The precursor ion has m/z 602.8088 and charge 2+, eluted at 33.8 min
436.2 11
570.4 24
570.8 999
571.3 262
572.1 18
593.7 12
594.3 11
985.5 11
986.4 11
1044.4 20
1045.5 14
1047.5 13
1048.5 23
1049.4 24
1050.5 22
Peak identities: 436.2 = b1
First choice: (tmtpro)-MGGM(ox)VSFR 50% / (tmtpro)-M(ox)GGMVSFR 10%
The fragments leave the site open.
Precursor neutral mass: 1203.603 Da

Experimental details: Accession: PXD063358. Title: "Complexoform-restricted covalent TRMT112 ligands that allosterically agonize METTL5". Source species: Homo sapiens. Ramos cells treated with competitors (50 µM, 3 h) then alkyne probes (10 µM, 1 h); lysate click-conjugated to biotin-azide, streptavidin-enriched, on-bead trypsin digest, TMT labelled, fractionated; C18 nanoLC, Orbitrap MS3-based TMT quantification. Sample conditions: strain: Ramos; material: cells; extract: streptavidin enrichment of probe-labelled proteins (protein-directed ABPP); method: TMT multiplex, MS3, Orbitrap; multiplexed conditions: DMSO or competitors FWG-1A, FWG-1B, FWG-2A, FWG-2B (50 µM, 3 h) followed by alkyne probes FWG-3A, FWG-3B, FWG-4A, FWG-4B (10 µM, 1 h); fraction: 09. Peptides were generated by digestion with trypsin. Fragmentation method: CID. Fragment m/z values are accurate only to about 0.5.